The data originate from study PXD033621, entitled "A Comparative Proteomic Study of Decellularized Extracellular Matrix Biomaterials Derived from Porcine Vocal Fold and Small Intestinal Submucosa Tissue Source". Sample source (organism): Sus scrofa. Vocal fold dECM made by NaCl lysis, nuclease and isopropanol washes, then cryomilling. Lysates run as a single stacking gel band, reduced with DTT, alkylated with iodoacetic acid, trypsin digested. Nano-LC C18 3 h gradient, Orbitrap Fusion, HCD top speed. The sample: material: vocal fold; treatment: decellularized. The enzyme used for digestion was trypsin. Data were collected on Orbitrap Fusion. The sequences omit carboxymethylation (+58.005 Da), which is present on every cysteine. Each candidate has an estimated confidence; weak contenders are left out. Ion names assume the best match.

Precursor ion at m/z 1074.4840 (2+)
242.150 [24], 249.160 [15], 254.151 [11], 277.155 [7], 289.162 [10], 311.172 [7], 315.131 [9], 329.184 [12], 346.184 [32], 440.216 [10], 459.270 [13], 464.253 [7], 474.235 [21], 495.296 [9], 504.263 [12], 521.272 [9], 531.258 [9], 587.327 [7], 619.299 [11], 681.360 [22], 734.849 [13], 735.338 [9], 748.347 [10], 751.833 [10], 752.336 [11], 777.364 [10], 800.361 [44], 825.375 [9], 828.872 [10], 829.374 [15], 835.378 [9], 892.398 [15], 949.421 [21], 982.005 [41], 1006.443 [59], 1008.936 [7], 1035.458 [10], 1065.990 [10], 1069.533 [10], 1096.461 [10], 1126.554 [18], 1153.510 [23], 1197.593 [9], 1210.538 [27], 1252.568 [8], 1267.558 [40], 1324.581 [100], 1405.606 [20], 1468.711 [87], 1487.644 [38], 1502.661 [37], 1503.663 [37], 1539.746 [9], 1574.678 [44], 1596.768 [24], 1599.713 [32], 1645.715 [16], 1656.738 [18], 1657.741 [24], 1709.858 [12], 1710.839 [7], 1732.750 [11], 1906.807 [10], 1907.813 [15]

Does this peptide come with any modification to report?
Negative.

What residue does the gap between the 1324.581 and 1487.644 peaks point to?
A gap of 163.063 fits tyrosine (Y), residue mass 163.063.

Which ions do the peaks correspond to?
289.162 -> y3 +GGR | 346.184 -> y4 +G | 459.270 -> y5 +L | 587.327 -> y6 +Q | 748.347 -> y7 +C | 835.378 -> y8 +S | 892.398 -> y9 +G | 949.421 -> y10 +G | 1006.443 -> y11 +G | 1153.510 -> y12 +F | 1210.538 -> y13 +G | 1267.558 -> y14 +G | 1324.581 -> y15 +G | 1487.644 -> y16 +Y | 1574.678 -> y17 +S | 1645.715 -> y18 +A | 1732.750 -> y19 +S | 1906.807 -> y21 +SS | 242.150 -> b2 +LQ | 329.184 -> b3 +S | 1008.936 -> y22-H2O^2 | 311.172 -> b3-H2O | 1907.813 -> y21 isotope

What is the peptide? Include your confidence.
{"LQSSSASYGGGFGGGSCQLGGGR": 0.90}

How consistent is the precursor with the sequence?
The computed m/z is 1074.4742; the error is therefore +9.1 ppm.

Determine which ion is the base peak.
The peak at m/z 1324.581 is the ion y15, which here means the last 15 residues (GGGFGGGSCQLGGGR), charge 1+.

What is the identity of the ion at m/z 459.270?
What appears at m/z 459.270 is y5, namely the last 5 residues (LGGGR), charge 1+.

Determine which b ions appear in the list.
b2 and b3.